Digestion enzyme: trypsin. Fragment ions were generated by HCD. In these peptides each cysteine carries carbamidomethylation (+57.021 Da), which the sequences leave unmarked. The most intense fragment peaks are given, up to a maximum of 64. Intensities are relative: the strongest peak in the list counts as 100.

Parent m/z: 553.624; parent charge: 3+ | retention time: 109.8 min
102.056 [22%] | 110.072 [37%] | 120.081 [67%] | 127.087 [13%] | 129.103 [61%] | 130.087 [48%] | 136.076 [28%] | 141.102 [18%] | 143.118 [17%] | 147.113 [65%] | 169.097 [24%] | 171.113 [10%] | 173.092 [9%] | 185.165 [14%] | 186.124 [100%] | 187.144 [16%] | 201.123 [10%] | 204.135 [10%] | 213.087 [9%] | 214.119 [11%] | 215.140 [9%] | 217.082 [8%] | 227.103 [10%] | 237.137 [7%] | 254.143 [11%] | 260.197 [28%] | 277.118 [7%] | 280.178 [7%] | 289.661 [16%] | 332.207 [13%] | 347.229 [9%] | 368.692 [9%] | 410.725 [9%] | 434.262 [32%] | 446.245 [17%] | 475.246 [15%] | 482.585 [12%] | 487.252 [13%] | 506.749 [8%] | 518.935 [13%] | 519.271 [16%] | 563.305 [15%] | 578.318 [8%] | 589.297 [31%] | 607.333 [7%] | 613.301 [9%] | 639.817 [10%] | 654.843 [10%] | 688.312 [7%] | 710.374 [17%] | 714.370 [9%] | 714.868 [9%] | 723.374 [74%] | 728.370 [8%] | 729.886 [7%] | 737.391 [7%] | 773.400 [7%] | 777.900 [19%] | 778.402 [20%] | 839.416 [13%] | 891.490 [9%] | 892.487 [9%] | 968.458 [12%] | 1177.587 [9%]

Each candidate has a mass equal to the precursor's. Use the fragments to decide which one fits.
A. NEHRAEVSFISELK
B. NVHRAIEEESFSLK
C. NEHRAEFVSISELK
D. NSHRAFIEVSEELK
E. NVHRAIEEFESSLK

E, namely NVHRAIEEFESSLK. How many b and y ions match? 2 for A, 14 for B, 2 for C, 2 for D and 17 for E.

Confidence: 99%
Explained peaks: 147.113: y1 | 260.197: y2 | 347.229: y3 | 434.262: y4 | 563.305: y5 | 710.374: y6 | 839.416: y7 | 968.458: y8 | 654.843: y11^2 | 723.374: y12^2 | 482.585: y12^3 | 214.119: b2 | 254.143: b4^2 | 578.318: b5 | 289.661: b5^2 | 410.725: b7^2 | 475.246: b8^2 | 613.301: b10^2 | 129.103: y1-18 | 130.087: y1-17 | 714.370: y12-18^2 | 714.868: y12-17^2 | 186.124: a2 | 201.123: int. SL | 217.082: int. ES | 237.137: int. VH | 277.118: int. EF | 102.056: imm E | 110.072: imm H | 120.081: imm F